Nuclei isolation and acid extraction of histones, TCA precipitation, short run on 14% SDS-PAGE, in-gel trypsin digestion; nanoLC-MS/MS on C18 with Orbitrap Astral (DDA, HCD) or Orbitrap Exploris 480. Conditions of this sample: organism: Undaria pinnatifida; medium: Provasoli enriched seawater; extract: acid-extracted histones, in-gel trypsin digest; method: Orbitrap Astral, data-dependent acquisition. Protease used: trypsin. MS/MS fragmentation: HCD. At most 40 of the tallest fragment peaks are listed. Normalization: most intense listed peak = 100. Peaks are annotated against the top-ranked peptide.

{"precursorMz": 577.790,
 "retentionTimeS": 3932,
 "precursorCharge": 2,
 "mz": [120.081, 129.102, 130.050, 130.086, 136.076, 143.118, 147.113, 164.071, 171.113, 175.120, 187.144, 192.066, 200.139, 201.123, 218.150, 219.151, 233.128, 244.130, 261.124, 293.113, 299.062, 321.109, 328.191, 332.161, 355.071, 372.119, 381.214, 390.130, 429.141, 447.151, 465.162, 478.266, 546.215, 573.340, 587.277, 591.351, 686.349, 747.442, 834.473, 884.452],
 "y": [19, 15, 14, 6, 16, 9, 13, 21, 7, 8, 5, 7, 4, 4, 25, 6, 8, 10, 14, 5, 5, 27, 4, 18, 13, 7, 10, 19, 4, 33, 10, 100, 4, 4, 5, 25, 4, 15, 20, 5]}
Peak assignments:
147.113 → y1
218.150 → y2
381.214 → y3
478.266 → y4
591.351 → y5
747.442 → y7
834.473 → y8
192.066 → b1
321.109 → b2
465.162 → b4
129.102 → y1-H2O
130.086 → y1-NH3
200.139 → y2-H2O
201.123 → y2-NH3
390.130 → b3-H2O
447.151 → b4-H2O
546.215 → b5-H2O
164.071 → a1
293.113 → a2
233.128 → PY-CO internal
244.130 → SGV internal
261.124 → PY internal
332.161 → PYA internal
136.076 → Y immonium
Rank 1: (fo)-YESGVIPYAK
Confidence: fairly confident
Monoisotopic mass: 1153.5655 Da | Explained intensity: 78% | Bond coverage: 9 of 9 | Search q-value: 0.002